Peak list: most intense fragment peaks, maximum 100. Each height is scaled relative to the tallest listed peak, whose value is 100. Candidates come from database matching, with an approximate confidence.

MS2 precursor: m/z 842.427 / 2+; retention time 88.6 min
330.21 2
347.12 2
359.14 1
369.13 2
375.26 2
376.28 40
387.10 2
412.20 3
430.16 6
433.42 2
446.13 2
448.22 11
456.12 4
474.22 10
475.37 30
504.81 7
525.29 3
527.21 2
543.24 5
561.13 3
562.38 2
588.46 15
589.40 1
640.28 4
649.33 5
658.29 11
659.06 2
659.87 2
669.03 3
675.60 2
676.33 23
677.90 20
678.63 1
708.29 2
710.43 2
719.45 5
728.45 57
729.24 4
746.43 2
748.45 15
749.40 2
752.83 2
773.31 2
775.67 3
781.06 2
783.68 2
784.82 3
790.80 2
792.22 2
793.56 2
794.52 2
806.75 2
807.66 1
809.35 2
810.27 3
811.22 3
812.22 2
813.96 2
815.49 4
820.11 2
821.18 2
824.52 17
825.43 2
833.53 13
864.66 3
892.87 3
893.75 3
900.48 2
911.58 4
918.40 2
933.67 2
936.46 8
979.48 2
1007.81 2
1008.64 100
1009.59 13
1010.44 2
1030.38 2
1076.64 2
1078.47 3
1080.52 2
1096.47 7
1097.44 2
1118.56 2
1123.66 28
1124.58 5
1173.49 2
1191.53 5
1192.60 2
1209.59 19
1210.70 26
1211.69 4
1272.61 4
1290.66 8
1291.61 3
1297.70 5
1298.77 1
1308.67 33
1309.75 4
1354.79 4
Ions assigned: 376.28 -> y1, 475.37 -> y2, 588.46 -> y3, 748.45 -> y4, 911.58 -> y5, 1008.64 -> y6, 504.81 -> y6++, 1123.66 -> y7, 1210.70 -> y8, 1297.70 -> y9, 1354.79 -> y10, 677.90 -> y10++, 728.45 -> y11++, 330.21 -> b3, 474.22 -> b5, 676.33 -> b7, 936.46 -> b9, 1096.47 -> b10, 1209.59 -> b11, 1308.67 -> b12, 369.13 -> b4-H2O, 543.24 -> b6-H2O, 658.29 -> b7-H2O, 918.40 -> b9-H2O, 1078.47 -> b10-H2O, 1191.53 -> b11-H2O, 1290.66 -> b12-H2O, 833.53 -> precursor-H2O++, 589.40 -> y3 isotope, 749.40 -> y4 isotope, 1009.59 -> y6 isotope, 1097.44 -> b10 isotope, 1124.58 -> y7 isotope, 1211.69 -> y8 isotope, 1291.61 -> b12-H2O isotope, 1298.77 -> y9 isotope, 1309.75 -> b12 isotope
First choice: DITGSSDPYC[+57.0215]IVK[+229.1629]
Reliability: 0.99
Mods: carbamidomethylation on C10 and a TMT 6/10/11-plex tag on K13
Stretches of unproven order: D1-I2

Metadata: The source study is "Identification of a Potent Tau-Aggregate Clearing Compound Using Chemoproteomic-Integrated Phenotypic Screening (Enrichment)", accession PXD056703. The origin of the sample is Homo sapiens. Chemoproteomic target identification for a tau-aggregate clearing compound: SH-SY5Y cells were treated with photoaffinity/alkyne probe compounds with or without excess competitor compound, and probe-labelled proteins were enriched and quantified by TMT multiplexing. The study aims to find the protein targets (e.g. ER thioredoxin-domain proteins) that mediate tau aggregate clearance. Recorded for this sample: strain: SH-SY5Y; material: cell lysate; extract: streptavidin enrichment of probe-labelled proteins. Enzyme used for proteolysis: trypsin. Acquisition: CID on Orbitrap Fusion Lumos. MS2 resolution: low (0.5 m/z tolerance).